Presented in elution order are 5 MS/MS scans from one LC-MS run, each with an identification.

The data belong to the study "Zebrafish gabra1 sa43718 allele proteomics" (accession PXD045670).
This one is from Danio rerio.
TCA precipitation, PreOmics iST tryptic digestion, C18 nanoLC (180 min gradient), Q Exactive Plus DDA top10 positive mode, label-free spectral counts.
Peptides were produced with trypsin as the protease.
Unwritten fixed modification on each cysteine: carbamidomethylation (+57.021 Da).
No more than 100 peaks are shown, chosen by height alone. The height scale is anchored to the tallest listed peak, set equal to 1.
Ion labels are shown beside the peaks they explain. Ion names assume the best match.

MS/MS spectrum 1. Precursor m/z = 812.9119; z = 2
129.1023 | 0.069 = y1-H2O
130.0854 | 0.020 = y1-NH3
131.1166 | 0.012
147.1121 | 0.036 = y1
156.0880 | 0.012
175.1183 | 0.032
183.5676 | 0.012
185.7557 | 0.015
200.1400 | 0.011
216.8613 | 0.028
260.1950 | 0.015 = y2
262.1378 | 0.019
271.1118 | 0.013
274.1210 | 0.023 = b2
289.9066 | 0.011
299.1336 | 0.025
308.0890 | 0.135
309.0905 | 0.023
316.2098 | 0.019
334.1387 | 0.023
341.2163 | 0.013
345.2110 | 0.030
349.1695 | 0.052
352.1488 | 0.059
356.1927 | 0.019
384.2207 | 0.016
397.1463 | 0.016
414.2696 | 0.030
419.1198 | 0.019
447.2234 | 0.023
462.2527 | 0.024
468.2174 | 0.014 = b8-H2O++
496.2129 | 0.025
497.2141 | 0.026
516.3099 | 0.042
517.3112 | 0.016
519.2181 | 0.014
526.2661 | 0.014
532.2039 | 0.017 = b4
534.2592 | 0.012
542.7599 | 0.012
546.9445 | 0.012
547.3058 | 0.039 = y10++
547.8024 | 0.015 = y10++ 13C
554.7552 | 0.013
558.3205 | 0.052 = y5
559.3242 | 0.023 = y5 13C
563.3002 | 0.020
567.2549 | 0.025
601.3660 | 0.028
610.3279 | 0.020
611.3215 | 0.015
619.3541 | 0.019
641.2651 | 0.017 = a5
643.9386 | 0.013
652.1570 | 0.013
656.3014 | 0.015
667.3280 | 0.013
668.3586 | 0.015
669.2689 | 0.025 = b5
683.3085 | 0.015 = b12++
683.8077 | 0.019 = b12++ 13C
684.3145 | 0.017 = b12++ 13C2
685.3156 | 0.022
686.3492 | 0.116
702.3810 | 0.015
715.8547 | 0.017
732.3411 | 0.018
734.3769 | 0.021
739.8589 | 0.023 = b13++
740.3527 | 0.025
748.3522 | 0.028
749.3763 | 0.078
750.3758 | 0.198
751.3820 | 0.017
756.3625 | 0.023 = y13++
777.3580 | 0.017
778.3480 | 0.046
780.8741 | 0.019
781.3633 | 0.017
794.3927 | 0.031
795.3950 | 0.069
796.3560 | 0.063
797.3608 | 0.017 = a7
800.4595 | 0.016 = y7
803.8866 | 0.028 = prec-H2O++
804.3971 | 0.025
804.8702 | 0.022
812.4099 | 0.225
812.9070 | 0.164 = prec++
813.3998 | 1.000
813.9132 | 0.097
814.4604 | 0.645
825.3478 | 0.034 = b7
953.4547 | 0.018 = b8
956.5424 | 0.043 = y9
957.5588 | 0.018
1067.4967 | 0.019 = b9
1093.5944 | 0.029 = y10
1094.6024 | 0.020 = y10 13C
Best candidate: LCEEHGVKNPSNIK
ID confidence: 99%
Monoisotopic mass: 1623.8039 Da
Bond coverage: 9 of 13

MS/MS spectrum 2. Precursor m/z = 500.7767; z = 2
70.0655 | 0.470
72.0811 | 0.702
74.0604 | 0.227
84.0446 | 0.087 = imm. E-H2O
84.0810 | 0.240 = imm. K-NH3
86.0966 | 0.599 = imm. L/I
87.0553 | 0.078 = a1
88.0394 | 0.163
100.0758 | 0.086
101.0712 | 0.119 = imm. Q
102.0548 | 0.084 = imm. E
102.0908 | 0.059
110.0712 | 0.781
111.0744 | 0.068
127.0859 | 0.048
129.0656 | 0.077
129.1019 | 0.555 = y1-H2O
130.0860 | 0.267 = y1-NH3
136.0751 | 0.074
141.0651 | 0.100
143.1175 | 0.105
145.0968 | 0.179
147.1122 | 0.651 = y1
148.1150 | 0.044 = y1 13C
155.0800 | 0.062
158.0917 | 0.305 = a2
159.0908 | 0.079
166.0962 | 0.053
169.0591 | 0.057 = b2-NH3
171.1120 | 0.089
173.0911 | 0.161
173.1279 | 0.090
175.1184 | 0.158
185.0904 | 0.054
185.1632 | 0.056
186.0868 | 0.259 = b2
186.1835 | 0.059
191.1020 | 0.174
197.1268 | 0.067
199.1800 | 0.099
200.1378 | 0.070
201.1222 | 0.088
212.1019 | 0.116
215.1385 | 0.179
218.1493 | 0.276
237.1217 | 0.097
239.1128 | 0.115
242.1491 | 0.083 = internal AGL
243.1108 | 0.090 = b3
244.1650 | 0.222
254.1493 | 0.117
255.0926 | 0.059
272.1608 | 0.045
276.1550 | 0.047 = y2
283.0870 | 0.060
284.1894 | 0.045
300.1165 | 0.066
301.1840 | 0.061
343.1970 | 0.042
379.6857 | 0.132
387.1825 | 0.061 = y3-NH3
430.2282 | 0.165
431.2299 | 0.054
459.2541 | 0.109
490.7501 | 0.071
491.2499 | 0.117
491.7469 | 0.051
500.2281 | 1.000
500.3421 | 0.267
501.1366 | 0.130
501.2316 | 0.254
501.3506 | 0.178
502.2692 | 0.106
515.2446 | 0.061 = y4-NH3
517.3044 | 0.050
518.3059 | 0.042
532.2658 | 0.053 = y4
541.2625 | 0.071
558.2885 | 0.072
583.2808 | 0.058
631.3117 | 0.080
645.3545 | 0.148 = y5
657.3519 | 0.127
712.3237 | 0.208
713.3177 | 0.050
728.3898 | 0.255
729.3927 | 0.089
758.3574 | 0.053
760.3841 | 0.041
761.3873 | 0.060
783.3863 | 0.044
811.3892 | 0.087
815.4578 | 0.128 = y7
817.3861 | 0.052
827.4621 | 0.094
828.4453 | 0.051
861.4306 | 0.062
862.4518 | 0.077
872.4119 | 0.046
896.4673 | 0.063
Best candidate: NAGLIQQEK
ID confidence: 99%
Monoisotopic mass: 999.5349 Da
Bond coverage: 6 of 8

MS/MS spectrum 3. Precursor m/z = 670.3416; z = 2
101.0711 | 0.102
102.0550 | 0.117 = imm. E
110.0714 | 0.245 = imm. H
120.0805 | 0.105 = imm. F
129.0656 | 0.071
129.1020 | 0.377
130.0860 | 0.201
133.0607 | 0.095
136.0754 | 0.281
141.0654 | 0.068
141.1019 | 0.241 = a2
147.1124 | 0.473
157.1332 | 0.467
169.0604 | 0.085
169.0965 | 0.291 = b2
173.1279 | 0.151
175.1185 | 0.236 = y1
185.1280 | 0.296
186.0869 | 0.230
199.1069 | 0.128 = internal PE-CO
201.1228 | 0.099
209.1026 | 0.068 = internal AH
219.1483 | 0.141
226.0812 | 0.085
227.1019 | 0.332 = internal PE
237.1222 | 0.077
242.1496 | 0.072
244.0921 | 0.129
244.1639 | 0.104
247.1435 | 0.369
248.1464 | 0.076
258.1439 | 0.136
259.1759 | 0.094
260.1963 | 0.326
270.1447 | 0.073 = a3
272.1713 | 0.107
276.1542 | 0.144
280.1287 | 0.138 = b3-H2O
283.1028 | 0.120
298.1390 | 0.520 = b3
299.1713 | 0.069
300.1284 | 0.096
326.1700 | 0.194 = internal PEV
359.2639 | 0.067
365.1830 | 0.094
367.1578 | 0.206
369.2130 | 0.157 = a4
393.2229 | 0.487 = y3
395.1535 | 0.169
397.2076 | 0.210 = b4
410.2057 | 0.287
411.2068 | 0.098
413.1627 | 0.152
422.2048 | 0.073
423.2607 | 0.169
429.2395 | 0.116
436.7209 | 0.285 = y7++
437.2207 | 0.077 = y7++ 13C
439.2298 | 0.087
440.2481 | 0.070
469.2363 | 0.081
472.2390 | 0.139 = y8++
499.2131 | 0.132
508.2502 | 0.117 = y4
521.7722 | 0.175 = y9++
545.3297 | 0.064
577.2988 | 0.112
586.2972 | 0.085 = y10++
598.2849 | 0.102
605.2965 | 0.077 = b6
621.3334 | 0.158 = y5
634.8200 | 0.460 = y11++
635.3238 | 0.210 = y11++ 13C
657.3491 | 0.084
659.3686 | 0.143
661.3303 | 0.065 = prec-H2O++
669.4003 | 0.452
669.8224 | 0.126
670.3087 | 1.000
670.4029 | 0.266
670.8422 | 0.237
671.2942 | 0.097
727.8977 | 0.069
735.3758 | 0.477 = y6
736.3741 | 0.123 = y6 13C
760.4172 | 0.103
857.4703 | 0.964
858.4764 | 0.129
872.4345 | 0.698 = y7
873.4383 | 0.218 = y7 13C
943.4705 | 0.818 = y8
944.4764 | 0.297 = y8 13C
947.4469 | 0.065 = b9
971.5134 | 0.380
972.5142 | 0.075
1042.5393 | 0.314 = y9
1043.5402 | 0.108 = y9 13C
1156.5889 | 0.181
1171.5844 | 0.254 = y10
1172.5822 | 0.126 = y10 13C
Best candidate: APEVAHNLDFAR
ID confidence: 99%
Monoisotopic mass: 1338.6680 Da
Bond coverage: 10 of 11
Probable second peptide in the scan: ALGQNPTNADVLK/2 at m/z 670.86, with y1 147.1124, b2 185.1280, b3 242.1496, y2 260.1963, y3 359.2639, y5 545.3297, y6 659.3686, y7 760.4172, y8 857.4703, y9 971.5134, y11 1156.5889

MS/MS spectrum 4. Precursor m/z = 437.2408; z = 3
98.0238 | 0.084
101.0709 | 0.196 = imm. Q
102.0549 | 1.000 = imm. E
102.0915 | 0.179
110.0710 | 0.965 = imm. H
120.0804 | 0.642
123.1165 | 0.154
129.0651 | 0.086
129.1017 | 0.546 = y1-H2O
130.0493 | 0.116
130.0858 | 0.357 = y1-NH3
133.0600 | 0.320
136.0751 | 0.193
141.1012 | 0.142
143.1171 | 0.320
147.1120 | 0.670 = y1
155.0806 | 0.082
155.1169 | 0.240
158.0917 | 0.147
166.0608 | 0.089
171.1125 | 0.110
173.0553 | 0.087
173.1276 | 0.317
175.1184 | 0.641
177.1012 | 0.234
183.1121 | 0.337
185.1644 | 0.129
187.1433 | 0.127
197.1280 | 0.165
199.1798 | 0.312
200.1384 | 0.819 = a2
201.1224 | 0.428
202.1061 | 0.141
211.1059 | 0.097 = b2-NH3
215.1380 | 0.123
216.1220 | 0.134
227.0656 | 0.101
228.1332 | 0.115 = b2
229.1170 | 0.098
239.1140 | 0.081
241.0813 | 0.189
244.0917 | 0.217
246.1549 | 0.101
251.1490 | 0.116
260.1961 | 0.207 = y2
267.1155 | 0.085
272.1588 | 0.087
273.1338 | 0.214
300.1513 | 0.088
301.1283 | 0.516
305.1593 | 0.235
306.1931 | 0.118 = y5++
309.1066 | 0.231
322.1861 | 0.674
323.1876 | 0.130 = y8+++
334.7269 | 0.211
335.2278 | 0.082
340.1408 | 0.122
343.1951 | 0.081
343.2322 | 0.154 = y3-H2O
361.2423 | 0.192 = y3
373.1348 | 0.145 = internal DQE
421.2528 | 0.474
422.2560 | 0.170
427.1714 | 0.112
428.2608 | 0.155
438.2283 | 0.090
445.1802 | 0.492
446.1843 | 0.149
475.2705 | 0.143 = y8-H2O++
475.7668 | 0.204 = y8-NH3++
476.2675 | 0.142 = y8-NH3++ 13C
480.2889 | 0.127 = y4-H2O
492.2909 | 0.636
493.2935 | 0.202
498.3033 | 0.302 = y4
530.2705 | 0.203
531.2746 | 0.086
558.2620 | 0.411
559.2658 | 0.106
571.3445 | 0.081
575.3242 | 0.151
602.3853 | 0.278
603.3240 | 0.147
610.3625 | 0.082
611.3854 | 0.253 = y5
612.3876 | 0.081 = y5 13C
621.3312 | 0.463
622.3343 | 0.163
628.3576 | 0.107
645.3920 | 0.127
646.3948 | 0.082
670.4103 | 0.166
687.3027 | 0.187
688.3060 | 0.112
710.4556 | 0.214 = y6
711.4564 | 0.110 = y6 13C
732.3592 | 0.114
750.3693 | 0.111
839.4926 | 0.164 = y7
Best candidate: NLDQEVLHTLK
ID confidence: 99%
Monoisotopic mass: 1308.7038 Da
Bond coverage: 9 of 10
Probable second peptide in the scan: HYSGLEEAVFR/3 at m/z 436.55, with y1 175.1184, b2 301.1283, y2 322.1861, y3 421.2528, b4 445.1802, y4 492.2909, b5 558.2620, y5 621.3312, b6 687.3027, y6 750.3693

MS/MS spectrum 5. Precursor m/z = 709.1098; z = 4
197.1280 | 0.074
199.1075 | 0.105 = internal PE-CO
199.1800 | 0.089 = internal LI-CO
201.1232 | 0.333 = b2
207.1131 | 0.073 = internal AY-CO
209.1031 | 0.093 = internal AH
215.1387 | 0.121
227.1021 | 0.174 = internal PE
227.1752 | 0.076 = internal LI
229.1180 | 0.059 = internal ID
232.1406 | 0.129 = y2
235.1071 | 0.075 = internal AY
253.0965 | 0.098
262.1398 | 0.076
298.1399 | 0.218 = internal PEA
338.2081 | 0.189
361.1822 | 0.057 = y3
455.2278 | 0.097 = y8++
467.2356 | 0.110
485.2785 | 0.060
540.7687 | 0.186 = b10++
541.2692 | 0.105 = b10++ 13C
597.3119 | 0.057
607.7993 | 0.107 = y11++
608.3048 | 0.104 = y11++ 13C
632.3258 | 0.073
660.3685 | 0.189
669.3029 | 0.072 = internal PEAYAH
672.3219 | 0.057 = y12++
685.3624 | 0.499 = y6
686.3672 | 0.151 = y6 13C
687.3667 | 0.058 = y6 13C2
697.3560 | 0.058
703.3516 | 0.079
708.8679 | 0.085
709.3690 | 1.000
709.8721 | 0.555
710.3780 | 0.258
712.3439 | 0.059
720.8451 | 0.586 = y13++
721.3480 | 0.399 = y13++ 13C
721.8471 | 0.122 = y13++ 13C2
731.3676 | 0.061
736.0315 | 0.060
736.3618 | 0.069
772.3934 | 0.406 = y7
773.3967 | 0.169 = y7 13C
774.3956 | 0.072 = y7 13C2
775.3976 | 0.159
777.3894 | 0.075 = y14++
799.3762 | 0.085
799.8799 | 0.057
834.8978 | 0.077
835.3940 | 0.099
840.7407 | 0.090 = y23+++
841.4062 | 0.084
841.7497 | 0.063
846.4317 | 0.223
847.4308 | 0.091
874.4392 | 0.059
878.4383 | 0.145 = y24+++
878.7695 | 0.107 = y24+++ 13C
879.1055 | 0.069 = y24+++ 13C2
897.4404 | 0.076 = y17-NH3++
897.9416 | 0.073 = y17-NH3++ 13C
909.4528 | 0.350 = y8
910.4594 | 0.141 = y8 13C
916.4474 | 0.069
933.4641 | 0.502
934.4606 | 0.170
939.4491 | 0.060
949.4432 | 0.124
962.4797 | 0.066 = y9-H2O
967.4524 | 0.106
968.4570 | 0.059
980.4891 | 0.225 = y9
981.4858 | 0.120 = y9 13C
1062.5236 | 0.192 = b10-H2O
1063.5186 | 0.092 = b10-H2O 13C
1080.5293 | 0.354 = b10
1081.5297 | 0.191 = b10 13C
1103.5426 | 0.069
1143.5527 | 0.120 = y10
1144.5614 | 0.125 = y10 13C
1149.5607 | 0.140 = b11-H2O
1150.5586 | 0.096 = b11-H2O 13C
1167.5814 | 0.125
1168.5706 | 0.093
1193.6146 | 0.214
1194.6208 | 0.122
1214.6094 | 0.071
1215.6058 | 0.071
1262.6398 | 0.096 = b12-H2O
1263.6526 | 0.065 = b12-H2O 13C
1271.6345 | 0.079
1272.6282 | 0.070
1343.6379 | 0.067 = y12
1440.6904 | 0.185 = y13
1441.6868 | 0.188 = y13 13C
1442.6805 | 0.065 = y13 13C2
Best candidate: SLIDSLHEQGSLLPEAYAHSPQVEGR
ID confidence: 99%
Monoisotopic mass: 2832.4042 Da
Bond coverage: 14 of 25